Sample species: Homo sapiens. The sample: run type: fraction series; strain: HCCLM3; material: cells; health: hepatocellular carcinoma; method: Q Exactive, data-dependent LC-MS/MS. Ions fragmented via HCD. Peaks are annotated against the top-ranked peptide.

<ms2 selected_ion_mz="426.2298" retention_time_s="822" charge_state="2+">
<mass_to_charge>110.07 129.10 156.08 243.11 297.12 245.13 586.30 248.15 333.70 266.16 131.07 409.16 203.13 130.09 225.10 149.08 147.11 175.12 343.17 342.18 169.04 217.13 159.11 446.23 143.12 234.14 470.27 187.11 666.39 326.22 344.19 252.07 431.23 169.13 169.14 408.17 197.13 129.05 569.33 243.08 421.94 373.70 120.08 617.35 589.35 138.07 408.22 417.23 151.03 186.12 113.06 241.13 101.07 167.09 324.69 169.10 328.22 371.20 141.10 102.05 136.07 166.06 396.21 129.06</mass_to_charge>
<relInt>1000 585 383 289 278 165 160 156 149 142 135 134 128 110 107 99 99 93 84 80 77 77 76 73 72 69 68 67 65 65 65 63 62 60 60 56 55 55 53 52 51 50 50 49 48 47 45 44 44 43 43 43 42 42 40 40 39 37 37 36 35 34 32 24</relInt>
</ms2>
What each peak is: 156.08 y1 +H, 243.11 y2 +S, 342.18 y3 +V, 245.13 y4^2 +F, 586.30 y5 +P, 266.16 b2 +HK, 138.07 y1-H2O, 225.10 y2-H2O, 248.15 b2-H2O, 344.19 int. PFV, 431.23 int. PFVS, 110.07 imm H, 120.08 imm F
Plausible peptides:
  HKPFVSH: 98%
Modified residues: none | Theoretical neutral mass: 850.4450 Da | Precursor error: +0.1 ppm | Intensity explained: 41% | Cleavages seen: 5 of 6 | Protein: Elongation factor Tu, mitochondrial (TUFM, P49411) | Protein's organism: Homo sapiens